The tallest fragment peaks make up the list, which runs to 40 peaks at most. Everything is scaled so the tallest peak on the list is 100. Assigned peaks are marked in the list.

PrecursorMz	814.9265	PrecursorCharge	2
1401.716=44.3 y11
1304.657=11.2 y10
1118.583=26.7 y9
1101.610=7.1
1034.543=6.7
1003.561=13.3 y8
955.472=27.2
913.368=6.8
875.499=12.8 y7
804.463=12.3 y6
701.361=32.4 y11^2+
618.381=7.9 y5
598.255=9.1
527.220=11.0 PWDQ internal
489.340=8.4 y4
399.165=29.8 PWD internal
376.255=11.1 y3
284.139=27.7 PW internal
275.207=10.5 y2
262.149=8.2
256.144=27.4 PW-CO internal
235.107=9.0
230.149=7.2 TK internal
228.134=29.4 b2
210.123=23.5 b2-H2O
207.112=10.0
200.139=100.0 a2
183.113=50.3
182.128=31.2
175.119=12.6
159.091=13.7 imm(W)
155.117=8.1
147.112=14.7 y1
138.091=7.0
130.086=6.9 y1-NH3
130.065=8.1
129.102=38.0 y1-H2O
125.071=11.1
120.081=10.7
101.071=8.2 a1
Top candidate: QVPWDQAWELTKK [firm]
Error: +1.6 ppm; Explained intensity: 70%; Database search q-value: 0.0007; Protein match: Alpha-1,4 glucan phosphorylase (PCOR1329_LOCUS20764, A0ABN9RHF7); Protein positions: 378-390; Order taken from the database: Q1-V2

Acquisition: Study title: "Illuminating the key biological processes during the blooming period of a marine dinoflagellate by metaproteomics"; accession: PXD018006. The sample was sourced from Prorocentrum donghaiense. Experimental condition: material: cells (field phytoplankton); setting: coastal sea, dinoflagellate bloom area; extract: tryptic peptides, high-pH reversed-phase fraction. Enzyme used for proteolysis: trypsin. The instrument was Q Exactive HF, and the fragmentation method was HCD.